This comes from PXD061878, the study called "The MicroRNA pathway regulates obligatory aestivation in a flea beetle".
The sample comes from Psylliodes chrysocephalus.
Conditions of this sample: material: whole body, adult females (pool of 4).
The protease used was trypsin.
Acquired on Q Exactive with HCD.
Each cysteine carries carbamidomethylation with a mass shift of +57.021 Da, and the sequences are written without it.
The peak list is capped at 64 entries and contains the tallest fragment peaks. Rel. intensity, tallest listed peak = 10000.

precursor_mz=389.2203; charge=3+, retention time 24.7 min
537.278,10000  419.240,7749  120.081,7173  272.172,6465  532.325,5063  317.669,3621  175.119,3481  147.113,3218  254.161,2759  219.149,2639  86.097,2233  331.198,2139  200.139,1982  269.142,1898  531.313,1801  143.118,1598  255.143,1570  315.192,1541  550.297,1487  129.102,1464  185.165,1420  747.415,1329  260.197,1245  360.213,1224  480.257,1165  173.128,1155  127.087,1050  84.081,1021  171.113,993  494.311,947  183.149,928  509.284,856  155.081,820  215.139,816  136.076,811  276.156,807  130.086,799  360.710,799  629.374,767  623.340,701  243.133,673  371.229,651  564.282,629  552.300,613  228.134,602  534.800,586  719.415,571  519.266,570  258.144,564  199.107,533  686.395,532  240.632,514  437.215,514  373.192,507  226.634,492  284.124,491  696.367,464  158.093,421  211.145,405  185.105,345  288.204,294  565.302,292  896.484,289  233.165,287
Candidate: PRPEGPLFPR - 99%
Modifications: none
Elemental formula: C54H84N16O13
Monoisotopic mass: 1164.6404 Da
Intensity explained: 64%
Bond coverage: 8 of 9
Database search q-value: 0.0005
Species: Psylliodes chrysocephalus
Neutral mass: 1164.639 Da
Fragment matches:
Imm-L/I	86.10
Imm-F	120.08
internal GP-CO	127.09
internal GP	155.08
y1-NH3	158.09
y1	175.12
internal PL-CO	183.15
internal PL	211.15
b4++	240.63
b2	254.16
y2-NH3	255.14
b5++	269.14
y2	272.17
internal PEG	284.12
y5++	315.19
b6++	317.67
y3	419.24
b4	480.26
a5	509.28
b5-H2O	519.27
y4	532.33
y9++	534.80
b5	537.28
y5	629.37
y6	686.40
a7	719.42
b7	747.42